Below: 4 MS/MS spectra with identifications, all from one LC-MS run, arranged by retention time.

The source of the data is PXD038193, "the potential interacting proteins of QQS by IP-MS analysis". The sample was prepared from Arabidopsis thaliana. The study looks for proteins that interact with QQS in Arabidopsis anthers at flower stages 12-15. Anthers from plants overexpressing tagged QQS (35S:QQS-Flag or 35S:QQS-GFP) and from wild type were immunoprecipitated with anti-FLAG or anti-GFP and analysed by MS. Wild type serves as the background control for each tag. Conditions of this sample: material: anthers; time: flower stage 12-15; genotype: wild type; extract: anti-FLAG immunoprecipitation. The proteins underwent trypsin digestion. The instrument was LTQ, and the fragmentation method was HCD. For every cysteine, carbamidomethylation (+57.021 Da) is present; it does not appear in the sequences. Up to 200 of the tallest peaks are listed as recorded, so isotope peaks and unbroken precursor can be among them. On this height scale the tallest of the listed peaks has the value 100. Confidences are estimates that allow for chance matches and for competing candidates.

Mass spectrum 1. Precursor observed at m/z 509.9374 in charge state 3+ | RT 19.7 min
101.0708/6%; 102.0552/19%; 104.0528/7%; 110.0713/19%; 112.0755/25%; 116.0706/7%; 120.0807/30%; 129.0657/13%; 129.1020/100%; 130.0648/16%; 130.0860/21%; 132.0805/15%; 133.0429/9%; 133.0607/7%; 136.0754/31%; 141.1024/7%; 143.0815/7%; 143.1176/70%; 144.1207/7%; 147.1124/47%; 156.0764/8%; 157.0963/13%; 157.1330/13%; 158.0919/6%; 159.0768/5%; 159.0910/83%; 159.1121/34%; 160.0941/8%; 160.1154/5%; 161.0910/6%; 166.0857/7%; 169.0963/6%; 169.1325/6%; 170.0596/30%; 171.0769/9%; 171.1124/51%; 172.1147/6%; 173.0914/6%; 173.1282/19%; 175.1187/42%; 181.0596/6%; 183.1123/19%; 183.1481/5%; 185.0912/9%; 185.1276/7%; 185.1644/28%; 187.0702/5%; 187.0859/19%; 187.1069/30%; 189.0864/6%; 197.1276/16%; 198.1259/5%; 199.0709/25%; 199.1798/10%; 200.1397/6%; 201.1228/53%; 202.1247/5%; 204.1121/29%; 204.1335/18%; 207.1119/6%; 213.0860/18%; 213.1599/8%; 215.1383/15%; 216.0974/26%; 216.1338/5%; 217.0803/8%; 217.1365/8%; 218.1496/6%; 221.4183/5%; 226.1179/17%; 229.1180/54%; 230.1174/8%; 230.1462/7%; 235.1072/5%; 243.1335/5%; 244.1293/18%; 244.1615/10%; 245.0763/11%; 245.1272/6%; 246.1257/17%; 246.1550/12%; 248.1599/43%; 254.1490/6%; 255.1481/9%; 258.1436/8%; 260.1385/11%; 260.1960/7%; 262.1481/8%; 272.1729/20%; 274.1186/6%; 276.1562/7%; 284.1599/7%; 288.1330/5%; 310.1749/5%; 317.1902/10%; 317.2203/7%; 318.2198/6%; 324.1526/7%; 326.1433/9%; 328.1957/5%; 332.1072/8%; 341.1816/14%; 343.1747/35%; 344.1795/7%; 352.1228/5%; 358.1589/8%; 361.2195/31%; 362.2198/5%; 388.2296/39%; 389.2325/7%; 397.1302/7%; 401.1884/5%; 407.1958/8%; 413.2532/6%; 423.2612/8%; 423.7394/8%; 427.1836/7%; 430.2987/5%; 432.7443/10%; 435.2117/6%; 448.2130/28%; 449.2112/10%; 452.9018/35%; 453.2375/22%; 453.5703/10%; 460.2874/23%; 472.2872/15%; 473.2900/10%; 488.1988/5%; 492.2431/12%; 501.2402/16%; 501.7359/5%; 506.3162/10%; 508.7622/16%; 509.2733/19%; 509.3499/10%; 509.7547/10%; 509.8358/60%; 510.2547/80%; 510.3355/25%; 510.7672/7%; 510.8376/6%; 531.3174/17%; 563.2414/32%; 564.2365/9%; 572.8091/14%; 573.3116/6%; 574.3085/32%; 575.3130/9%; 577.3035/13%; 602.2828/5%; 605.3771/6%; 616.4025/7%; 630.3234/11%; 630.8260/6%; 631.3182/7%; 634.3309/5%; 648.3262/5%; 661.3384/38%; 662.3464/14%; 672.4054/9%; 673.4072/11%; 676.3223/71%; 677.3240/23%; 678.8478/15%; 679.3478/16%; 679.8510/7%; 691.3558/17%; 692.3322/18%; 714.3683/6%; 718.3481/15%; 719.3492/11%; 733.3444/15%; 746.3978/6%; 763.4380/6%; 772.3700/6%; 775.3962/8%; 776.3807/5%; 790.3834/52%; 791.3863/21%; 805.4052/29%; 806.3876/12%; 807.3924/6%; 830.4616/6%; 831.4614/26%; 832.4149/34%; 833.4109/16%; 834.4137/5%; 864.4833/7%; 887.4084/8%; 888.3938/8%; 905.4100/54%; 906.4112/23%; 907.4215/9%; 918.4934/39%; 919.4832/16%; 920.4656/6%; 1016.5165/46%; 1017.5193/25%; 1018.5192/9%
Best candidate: VAPDKPLDCAVVSR selected as M+1
Est. probability: 0.99
Other candidates: none close
Modified residues: only the fixed ones
Formula: C65H111N19O21S
Calculated mass: 1525.7923 Da
Share of listed intensity explained: 17%
Bond coverage: 12 of 13
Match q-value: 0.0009
Order not shown by the fragments: P6-L7
Peaks accounted for: 143.1176 = a2, 171.1124 = b2, 1016.5165 = y9, 175.1187 = y1, 452.9018 = y12^3, 361.2195 = y3, 1017.5193 = y9 M+1, 460.2874 = y4, 453.2375 = y12^3 M+1, 691.3558 = y6, 531.3174 = y5, 679.3478 = y12^2 M+1, 678.8478 = y12^2, 572.8091 = y10^2, 806.3876 = y7, 630.3234 = y11^2, 453.5703 = y12^3 M+2, 133.0429 = imm C(cam), 1018.5192 = y9 M+2, 262.1481 = y2, 144.1207 = a2 M+1, 679.8510 = y12^2 M+2, 172.1147 = b2 M+1, 714.3683 = y13^2, 630.8260 = y11^2 M+1, 573.3116 = y10^2 M+1, 245.1272 = y2-NH3, 807.3924 = y7 M+1, 158.0919 = y1-NH3, 362.2198 = y3 M+1

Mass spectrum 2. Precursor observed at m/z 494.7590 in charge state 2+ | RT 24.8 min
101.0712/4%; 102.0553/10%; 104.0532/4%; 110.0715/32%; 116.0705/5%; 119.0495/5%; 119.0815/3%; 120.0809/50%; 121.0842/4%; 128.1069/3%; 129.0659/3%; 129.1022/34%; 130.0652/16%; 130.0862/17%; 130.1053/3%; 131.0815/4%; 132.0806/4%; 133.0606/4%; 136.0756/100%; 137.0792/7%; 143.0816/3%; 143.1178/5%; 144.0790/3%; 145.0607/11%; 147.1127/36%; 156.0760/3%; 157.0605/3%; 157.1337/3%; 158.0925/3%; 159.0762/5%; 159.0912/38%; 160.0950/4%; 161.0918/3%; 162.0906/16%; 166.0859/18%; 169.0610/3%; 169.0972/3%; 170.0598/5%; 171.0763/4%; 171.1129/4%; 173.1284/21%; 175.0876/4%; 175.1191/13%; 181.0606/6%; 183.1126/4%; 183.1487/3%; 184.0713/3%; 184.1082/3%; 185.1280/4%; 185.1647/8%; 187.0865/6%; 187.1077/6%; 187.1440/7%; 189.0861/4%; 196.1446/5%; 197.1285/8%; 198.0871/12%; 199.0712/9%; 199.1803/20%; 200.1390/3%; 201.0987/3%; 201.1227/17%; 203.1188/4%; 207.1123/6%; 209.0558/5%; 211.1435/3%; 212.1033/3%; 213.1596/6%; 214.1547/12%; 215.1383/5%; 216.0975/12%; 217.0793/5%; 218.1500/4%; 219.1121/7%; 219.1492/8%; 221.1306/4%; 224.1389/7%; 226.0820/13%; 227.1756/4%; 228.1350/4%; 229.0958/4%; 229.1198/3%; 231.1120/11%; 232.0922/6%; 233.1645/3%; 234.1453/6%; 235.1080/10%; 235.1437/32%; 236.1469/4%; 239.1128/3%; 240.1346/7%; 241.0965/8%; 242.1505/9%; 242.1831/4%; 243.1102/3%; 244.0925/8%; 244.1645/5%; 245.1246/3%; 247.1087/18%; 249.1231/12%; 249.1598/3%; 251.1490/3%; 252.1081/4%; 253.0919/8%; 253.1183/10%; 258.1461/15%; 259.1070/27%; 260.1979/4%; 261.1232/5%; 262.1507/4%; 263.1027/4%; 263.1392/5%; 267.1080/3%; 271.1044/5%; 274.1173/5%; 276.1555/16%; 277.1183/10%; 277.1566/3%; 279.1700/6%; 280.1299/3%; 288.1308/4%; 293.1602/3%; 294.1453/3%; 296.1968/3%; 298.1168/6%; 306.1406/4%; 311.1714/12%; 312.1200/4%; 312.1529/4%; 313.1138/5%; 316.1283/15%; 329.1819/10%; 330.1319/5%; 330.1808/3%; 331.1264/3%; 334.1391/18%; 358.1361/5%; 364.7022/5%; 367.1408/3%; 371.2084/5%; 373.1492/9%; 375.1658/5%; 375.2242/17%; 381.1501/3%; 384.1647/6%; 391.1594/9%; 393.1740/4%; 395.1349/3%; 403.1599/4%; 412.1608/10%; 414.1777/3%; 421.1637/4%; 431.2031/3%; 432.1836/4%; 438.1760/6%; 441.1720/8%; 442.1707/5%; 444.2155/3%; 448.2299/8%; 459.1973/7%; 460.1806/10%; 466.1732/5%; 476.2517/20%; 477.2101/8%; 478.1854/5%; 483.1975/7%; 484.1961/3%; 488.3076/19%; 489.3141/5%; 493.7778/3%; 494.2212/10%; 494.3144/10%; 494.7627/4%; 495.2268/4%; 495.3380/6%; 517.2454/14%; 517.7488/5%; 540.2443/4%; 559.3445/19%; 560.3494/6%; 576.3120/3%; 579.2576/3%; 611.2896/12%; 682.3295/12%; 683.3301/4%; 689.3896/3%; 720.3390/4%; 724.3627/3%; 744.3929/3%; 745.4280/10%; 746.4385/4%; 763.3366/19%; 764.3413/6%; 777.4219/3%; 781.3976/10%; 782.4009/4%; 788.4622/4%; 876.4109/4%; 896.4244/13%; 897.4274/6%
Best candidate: ENWALVEK
Est. probability: 0.99
Other candidates: none close
Modified residues: none
Formula: C45H69N11O14
Calculated mass: 987.5025 Da
Share of listed intensity explained: 20%
Bond coverage: 6 of 7
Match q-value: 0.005
Order not shown by the fragments: E1-N2
Peaks accounted for: 159.0912 = imm W, 147.1127 = y1, 129.1022 = y1-H2O, 488.3076 = y4, 559.3445 = y5, 130.0862 = y1-NH3, 375.2242 = y3, 276.1555 = y2, 258.1461 = y2-H2O, 226.0820 = b2-H2O, 216.0975 = a2, 102.0553 = a1, 412.1608 = b3-H2O, 745.4280 = y6, 244.0925 = b2, 483.1975 = b4-H2O, 560.3494 = y5 M+1, 364.7022 = y6-NH3^2, 371.2084 = internal WAL, 489.3141 = y4 M+1, 160.0950 = imm W M+1, 277.1566 = y2 M+1, 130.1053 = y1-H2O M+1, 484.1961 = b4-H2O M+1

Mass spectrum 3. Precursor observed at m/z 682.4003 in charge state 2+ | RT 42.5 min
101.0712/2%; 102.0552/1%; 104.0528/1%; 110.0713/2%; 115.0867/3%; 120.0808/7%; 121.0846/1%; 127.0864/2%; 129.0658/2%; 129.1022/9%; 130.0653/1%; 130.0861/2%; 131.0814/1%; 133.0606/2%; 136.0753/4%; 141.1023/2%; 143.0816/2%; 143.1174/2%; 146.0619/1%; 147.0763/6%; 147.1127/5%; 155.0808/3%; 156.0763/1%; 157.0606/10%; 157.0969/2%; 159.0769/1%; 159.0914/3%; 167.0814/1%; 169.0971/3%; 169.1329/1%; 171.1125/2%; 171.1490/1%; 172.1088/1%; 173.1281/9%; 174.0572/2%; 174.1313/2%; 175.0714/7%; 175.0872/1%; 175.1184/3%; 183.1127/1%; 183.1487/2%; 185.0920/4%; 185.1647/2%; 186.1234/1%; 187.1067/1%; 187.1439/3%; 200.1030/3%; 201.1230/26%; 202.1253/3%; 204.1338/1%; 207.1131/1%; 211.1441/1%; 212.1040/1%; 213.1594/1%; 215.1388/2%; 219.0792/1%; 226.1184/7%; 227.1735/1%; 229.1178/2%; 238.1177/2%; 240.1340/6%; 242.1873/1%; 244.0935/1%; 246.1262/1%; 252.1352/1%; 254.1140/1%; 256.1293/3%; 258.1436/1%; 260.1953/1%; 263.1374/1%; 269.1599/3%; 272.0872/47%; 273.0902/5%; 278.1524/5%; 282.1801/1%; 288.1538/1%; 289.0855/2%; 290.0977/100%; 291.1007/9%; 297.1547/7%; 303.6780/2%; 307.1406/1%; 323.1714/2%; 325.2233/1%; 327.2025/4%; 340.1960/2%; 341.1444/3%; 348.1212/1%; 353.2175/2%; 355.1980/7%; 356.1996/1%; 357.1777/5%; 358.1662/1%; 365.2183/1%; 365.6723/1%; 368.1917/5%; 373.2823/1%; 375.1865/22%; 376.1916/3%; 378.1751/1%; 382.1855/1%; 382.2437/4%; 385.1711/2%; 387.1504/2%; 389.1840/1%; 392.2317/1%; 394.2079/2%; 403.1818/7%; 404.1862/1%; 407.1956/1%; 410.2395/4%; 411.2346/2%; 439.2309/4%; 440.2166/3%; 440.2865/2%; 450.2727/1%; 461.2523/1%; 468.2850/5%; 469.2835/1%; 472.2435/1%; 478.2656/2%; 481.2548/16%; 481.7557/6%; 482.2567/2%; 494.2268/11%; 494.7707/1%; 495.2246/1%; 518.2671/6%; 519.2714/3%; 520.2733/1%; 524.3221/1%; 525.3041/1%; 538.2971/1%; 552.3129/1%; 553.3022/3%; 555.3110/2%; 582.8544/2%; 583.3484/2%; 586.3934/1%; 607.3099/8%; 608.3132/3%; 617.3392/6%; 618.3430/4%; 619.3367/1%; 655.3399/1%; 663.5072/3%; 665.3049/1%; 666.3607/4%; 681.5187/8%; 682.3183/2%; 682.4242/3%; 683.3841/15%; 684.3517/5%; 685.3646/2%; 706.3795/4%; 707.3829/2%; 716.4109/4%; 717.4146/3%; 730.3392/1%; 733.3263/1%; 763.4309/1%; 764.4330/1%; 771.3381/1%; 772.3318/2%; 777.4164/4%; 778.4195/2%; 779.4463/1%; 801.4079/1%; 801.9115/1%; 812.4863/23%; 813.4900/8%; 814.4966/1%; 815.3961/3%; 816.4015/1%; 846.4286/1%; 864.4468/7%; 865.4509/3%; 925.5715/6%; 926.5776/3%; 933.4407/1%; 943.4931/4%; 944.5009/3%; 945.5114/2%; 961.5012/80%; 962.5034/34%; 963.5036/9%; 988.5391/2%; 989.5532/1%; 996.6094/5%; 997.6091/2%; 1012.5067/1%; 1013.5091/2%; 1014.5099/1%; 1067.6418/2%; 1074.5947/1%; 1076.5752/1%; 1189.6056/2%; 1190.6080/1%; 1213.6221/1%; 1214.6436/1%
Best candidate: AAGPAALPENVLLK
Est. probability: 0.90
Other candidates: none close
Modified residues: none
Formula: C62H106N16O18
Calculated mass: 1362.7871 Da
Share of listed intensity explained: 13%
Bond coverage: 10 of 13
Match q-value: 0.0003
Order not shown by the fragments: P8-E9, N10-V11
Peaks accounted for: 812.4863 = y7, 129.1022 = y1-H2O, 813.4900 = y7 M+1, 297.1547 = b4, 925.5715 = y8, 147.1127 = y1, 996.6094 = y9, 368.1917 = b5, 439.2309 = b6, 200.1030 = b3, 926.5776 = y8 M+1, 115.0867 = a2, 269.1599 = a4, 997.6091 = y9 M+1, 411.2346 = a6, 340.1960 = a5, 130.0861 = y1-NH3, 143.0816 = b2, 582.8544 = y11^2, 1067.6418 = y10, 373.2823 = y3, 552.3129 = b7, 242.1873 = y2-H2O, 102.0552 = imm E, 260.1953 = y2, 814.4966 = y7 M+2, 172.1088 = a3, 586.3934 = y5, 524.3221 = a7

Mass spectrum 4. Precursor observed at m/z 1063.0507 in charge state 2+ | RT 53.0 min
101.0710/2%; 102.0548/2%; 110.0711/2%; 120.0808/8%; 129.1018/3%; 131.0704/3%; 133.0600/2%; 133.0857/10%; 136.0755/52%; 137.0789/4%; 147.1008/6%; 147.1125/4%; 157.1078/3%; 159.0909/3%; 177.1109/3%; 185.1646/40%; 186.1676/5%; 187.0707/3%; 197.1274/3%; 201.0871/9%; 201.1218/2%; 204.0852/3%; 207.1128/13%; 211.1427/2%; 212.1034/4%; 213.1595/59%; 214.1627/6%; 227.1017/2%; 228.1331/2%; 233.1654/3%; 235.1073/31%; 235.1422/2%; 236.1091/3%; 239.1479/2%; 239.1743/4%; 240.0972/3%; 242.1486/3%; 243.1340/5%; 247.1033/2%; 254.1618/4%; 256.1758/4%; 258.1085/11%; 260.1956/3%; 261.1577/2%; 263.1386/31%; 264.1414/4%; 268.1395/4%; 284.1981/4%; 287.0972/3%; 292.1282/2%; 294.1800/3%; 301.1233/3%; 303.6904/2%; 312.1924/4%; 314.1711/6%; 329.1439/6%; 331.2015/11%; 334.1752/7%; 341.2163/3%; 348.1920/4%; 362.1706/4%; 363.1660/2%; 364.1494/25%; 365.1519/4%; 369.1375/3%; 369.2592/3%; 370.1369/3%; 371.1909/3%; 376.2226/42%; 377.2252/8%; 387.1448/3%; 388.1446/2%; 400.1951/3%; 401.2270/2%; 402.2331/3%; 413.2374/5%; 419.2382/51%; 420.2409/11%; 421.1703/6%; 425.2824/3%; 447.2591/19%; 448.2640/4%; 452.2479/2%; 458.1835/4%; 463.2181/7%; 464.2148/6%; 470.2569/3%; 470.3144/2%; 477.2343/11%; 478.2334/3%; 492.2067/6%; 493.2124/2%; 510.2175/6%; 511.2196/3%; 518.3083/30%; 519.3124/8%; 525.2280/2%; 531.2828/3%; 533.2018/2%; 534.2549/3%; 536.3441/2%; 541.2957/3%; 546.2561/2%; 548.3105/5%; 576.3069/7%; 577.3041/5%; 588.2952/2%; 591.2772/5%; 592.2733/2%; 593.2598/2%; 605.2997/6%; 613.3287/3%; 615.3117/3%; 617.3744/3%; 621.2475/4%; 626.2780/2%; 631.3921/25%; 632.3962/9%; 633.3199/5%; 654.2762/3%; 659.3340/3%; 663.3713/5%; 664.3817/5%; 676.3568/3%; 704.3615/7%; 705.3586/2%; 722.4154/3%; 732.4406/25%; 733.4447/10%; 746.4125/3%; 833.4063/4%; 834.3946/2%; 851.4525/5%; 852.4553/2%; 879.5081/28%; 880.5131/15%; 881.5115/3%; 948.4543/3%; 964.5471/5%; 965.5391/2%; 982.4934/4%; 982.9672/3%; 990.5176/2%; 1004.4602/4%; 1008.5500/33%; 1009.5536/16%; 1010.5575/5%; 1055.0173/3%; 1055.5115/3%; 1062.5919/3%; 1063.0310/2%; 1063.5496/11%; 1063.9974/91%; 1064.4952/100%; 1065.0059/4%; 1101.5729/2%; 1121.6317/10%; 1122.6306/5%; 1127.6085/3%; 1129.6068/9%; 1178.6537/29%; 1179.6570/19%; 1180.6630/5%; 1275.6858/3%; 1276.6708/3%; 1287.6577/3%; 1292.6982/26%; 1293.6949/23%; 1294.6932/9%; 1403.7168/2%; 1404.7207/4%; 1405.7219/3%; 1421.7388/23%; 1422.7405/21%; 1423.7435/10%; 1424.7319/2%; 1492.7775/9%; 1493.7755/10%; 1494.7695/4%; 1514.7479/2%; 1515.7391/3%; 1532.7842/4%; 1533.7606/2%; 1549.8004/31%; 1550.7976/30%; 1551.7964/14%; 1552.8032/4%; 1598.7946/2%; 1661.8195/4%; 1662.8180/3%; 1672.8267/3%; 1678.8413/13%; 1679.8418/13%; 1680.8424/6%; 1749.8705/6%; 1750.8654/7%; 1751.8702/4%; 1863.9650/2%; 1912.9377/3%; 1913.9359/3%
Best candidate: LVYAEGAENGLEFTIVRPF
Est. probability: 0.99
Other candidates: none close
Modified residues: none
Formula: C99H149N23O29
Calculated mass: 2124.0892 Da
Share of listed intensity explained: 65%
Bond coverage: 16 of 18
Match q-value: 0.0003
Order not shown by the fragments: L1-V2, P18-F19
Peaks accounted for: 213.1595 = b2, 136.0755 = imm Y, 419.2382 = y3, 376.2226 = b3, 185.1646 = a2, 1008.5500 = y8, 1549.8004 = y14, 235.1073 = internal YA, 263.1386 = y2, 1550.7976 = y14 M+1, 518.3083 = y4, 1178.6537 = y10, 879.5081 = y7, 1292.6982 = y11, 364.1494 = internal YAE, 631.3921 = y5, 732.4406 = y6, 1421.7388 = y12, 1293.6949 = y11 M+1, 1422.7405 = y12 M+1, 447.2591 = b4, 1179.6570 = y10 M+1, 1009.5536 = y8 M+1, 880.5131 = y7 M+1, 1551.7964 = y14 M+2, 207.1128 = internal YA-CO, 1679.8418 = y15 M+1, 1678.8413 = y15, 258.1085 = internal AEG, 420.2409 = y3 M+1, 733.4447 = y6 M+1, 1121.6317 = y9, 1423.7435 = y12 M+2, 1493.7755 = y13 M+1, 632.3962 = y5 M+1, 1492.7775 = y13, 1294.6932 = y11 M+2, 201.0871 = internal AE, 120.0808 = imm F, 519.3124 = y4 M+1, 377.2252 = b3 M+1, 334.1752 = internal VYA, 1750.8654 = y16 M+1, 576.3069 = b5, 463.2181 = internal VYAE, 704.3615 = b7, 1680.8424 = y15 M+2, 214.1627 = b2 M+1, 421.1703 = internal YAEG, 1749.8705 = y16, 329.1439 = internal AEGA, 548.3105 = a5, 1122.6306 = y9 M+1, 1180.6630 = y10 M+2, 1010.5575 = y8 M+2, 243.1340 = internal LE, 633.3199 = b6, 186.1676 = a2 M+1, 1552.8032 = y14 M+3, 365.1519 = internal YAE M+1, 1494.7695 = y13 M+2, 833.4063 = b8, 254.1618 = internal RP, 1532.7842 = y14-NH3, 256.1758 = internal VR, 137.0789 = imm Y M+1, 1751.8702 = y16 M+2, 1661.8195 = y15-NH3, 264.1414 = y2 M+1, 1404.7207 = y12-NH3, 448.2640 = b4 M+1, 1004.4602 = b10, 948.4543 = y17-NH3^2, 236.1091 = internal YA M+1, 1913.9359 = y17 M+1, 615.3117 = b6-H2O, 1662.8180 = y15-NH3 M+1, 881.5115 = y7 M+2, 187.0707 = internal EG, 1405.7219 = y12-NH3 M+1, 1912.9377 = y17, 369.2592 = internal IVR, 240.0972 = internal AEG-H2O, 705.3586 = b7 M+1, 102.0548 = imm E, 401.2270 = y3-H2O